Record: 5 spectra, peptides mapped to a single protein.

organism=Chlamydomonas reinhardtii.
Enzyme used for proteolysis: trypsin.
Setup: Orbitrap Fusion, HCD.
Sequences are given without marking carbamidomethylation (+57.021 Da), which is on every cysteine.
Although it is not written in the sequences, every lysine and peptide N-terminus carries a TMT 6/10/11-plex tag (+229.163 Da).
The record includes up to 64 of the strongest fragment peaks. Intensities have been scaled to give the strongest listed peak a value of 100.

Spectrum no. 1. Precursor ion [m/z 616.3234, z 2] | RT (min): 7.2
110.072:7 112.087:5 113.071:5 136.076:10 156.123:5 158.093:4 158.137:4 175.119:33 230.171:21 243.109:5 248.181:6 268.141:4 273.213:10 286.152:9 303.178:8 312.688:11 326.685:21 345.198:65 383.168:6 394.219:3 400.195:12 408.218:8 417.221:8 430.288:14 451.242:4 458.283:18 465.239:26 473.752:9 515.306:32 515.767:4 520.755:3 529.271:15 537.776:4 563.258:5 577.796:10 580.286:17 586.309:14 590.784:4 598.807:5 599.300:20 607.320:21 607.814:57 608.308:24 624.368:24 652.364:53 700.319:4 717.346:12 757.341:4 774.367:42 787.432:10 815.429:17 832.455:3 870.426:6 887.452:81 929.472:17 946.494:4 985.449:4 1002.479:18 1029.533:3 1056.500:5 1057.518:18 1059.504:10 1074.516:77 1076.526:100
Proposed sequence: DIGHYNQR [confident, 99%]
Identified fragments: y1 (175.119); y2 (303.178); y3 (417.221); y4 (580.286); y5 (717.346); y6 (774.367); y7 (887.452); b1 (345.198); b2 (458.283); b3 (515.306); b4 (652.364); b4++ (326.685); b5 (815.429); b5++ (408.218); b6 (929.472); b6++ (465.239); b7++ (529.271); y1-NH3 (158.093); y2-NH3 (286.152); y3-NH3 (400.195); y4-NH3 (563.258); y5-NH3 (700.319); y6-NH3 (757.341); y7-NH3 (870.426); b7-NH3++ (520.755); a2 (430.288); a4 (624.368); a5 (787.432); precursor-H2O++ (607.320); precursor-NH3++ (607.814); internal NQ (243.109); H immonium (110.072); R-NH3 immonium (112.087); Y immonium (136.076); whole tag (230.171)

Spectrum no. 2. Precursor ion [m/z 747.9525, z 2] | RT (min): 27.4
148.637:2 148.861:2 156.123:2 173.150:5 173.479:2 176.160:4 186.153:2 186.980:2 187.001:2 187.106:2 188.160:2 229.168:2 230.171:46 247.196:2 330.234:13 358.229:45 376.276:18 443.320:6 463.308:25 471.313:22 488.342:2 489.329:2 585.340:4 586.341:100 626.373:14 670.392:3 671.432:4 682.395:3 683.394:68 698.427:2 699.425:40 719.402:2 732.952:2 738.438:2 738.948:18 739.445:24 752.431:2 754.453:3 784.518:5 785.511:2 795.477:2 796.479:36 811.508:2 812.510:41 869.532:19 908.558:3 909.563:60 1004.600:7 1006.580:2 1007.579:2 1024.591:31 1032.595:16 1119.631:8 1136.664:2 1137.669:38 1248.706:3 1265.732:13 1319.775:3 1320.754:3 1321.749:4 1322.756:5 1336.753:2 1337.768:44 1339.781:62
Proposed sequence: QLDLLGYSK [confident, 99%]
Identified fragments: y1 (376.276); y2 (463.308); y3 (626.373); y4 (683.394); y5 (796.479); y6 (909.563); y7 (1024.591); y8 (1137.669); b1 (358.229); b2 (471.313); b3 (586.341); b4 (699.425); b5 (812.510); b6 (869.532); b7 (1032.595); b8 (1119.631); y7-H2O (1006.580); b4-NH3 (682.395); b5-NH3 (795.477); a1 (330.234); a2 (443.320); a4 (671.432); a5 (784.518); a7 (1004.600); precursor-H2O++ (738.948); precursor-NH3++ (739.445); whole tag (230.171); y7-H2O iso1 (1007.579)

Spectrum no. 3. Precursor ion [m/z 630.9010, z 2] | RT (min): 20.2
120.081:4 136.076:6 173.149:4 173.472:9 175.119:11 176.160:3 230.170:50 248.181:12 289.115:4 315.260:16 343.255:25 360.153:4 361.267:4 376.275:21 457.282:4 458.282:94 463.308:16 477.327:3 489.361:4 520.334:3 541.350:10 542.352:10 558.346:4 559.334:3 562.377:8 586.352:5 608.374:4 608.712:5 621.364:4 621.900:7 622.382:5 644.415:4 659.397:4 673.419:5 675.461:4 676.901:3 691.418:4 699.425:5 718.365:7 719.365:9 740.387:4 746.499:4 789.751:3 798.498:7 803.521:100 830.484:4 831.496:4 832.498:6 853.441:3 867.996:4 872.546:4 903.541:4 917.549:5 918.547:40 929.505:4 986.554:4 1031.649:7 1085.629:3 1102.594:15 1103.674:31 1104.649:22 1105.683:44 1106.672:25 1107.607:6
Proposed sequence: IDGALVSK [confident, 99%]
Identified fragments: y1 (376.275); y2 (463.308); y3 (562.377); y4 (675.461); y5 (746.499); y6 (803.521); y7 (918.547); b1 (343.255); b2 (458.282); b5 (699.425); b6 (798.498); a1 (315.260); precursor-H2O++ (621.900); precursor-NH3++ (622.382); whole tag (230.170)

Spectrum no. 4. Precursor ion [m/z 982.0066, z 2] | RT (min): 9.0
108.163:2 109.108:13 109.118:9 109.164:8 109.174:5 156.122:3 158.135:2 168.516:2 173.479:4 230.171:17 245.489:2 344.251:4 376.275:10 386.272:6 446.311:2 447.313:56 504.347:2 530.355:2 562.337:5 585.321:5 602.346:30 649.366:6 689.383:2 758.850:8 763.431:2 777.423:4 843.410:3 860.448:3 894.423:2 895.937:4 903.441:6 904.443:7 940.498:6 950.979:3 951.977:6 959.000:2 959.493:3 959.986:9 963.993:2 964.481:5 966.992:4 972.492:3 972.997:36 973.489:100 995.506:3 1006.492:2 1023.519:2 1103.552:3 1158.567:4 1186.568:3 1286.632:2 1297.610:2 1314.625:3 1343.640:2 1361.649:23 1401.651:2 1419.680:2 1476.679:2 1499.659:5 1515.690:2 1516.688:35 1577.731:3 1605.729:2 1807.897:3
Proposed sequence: RTDSGNYYQSDAK [probable, 90%]
Identified fragments: y1 (376.275); y2 (447.313); y3 (562.337); y4 (649.366); y5 (777.423); y6 (940.498); y7 (1103.552); y10 (1361.649); y11 (1476.679); y12 (1577.731); b1 (386.272); b3 (602.346); b4 (689.383); b6 (860.448); b7 (1023.519); b8 (1186.568); b9 (1314.625); b10 (1401.651); b11 (1516.688); b11++ (758.850); y10-H2O (1343.640); b3-NH3 (585.321); b6-NH3 (843.410); b7-NH3 (1006.492); b9-NH3 (1297.610); b11-NH3 (1499.659); a7 (995.506); a8 (1158.567); a9 (1286.632); precursor-H2O++ (972.997); precursor-NH3++ (973.489); whole tag (230.171)

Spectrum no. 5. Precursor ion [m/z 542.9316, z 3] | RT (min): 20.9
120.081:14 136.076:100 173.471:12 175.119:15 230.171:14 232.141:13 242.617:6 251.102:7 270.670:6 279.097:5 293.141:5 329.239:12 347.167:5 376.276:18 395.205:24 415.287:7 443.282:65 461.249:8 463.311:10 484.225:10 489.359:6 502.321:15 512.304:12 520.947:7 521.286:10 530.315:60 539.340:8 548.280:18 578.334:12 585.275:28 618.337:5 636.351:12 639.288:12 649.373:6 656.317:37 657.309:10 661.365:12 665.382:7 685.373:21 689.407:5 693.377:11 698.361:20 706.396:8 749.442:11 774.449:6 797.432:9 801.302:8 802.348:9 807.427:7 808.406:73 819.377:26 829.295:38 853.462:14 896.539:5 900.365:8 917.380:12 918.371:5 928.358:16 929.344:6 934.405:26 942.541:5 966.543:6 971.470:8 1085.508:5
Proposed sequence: VNSYDYNFGYR [confident, 99%]
Identified fragments: y1 (175.119); y3 (395.205); y5 (656.317); y6 (819.377); y7 (934.405); b1 (329.239); b2 (443.282); b3 (530.315); b4 (693.377); b5 (808.406); b6 (971.470); b7 (1085.508); y5-NH3 (639.288); y6-NH3 (802.348); y7-NH3 (917.380); b3-H2O (512.304); a2 (415.287); a3 (502.321); a4 (665.382); internal SY (251.102); internal YD (279.097); F immonium (120.081); Y immonium (136.076); whole tag (230.171)

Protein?
Uncharacterized protein (CHLRE_13g577352v5, A0A2K3D081).